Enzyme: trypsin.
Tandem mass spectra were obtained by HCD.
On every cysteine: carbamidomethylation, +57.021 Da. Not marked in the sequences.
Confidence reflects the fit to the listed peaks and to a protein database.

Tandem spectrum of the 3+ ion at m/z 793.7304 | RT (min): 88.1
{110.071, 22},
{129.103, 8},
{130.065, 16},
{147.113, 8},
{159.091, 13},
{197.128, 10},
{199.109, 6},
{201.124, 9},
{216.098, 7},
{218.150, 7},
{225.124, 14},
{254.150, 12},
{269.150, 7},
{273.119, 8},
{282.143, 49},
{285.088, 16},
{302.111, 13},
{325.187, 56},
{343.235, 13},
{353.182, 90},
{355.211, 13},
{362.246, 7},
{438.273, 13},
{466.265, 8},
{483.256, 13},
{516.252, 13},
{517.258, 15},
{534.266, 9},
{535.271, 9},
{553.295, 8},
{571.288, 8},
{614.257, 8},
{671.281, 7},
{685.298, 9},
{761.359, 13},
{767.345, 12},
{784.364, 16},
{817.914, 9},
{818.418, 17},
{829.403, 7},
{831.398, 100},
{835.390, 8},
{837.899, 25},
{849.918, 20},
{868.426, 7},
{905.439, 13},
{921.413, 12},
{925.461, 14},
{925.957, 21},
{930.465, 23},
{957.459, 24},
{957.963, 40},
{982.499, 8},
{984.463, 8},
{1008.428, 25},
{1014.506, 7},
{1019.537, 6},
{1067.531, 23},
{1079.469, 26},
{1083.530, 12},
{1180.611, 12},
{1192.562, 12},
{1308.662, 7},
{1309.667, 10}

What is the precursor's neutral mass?
The calculation (m/z − 1.00728) × 3 returns 2378.169 Da.

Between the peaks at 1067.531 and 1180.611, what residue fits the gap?
Gap 113.080: leucine or isoleucine (L/I), residue mass 113.084.

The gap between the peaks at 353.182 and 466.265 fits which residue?
Measured gap 113.083 versus residue mass 113.084: a match to leucine or isoleucine (L/I).

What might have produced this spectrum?
(pyro)-QIGAISQGM(ox)SVQLHVPYSEHAK - firm

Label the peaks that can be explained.
110.071 (imm(H)), 129.103 (y1-H2O), 147.113 (y1), 197.128 (a2), 201.124 (y2-NH3), 216.098 (int. SQ), 218.150 (y2), 225.124 (b2), 254.150 (a3), 273.119 (int. SQG), 282.143 (b3), 325.187 (a4), 353.182 (b4), 355.211 (y3), 438.273 (a5), 466.265 (b5), 534.266 (y9++), 553.295 (b6), 571.288 (y5), 614.257 (int. PYSEH), 685.298 (int. PYSEHA), 817.914 (y15-CH4SO++), 818.418 (y15-CH4SO++ isotope), 831.398 (y7), 849.918 (y15++), 905.439 (y16-NH3++), 925.461 (y17-CH4SO++), 925.957 (y17-CH4SO++ isotope), 930.465 (y8), 957.459 (y17++), 957.963 (y17++ isotope), 1067.531 (y9), 1180.611 (y10), 1308.662 (y11), 1309.667 (y11 isotope)

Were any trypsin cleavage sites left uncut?
None were missed.

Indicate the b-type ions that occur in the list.
b2, b3, b4, b5 and b6.